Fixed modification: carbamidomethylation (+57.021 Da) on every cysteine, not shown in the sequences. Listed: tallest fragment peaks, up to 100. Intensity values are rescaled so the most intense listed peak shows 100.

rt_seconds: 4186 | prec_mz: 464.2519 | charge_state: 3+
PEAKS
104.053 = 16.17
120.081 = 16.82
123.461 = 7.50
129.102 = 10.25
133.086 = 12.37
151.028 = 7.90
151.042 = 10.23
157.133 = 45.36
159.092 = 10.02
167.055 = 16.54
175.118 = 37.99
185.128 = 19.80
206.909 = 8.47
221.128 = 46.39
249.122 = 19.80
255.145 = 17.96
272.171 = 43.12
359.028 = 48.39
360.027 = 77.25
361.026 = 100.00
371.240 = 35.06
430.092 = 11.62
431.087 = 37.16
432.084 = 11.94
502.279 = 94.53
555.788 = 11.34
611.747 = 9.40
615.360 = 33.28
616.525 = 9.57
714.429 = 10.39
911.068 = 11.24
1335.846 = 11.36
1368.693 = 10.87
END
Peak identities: 502.279 (y4+) | 221.128 (int(TF-CO)) | 157.133 (a2+) | 272.171 (y2+) | 175.118 (y1+) | 371.240 (y3+) | 615.360 (y5+) | 185.128 (b2+) | 249.122 (int(TF)) | 255.145 (y2-NH3+) | 120.081 (imm F) | 104.053 (imm M) | 714.429 (y6+)
Putative peptide: ALTFEDVLMVPR - secure
Mods: none
Chemical formula: C63H103N15O18S
Monoisotopic mass: 1389.7326 Da
Mass error: +0.9 ppm
Intensity explained: 50%

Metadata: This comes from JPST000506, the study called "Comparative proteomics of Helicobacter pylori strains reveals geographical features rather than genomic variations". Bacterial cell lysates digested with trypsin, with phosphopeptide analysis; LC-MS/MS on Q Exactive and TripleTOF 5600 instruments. Digestion enzyme: trypsin.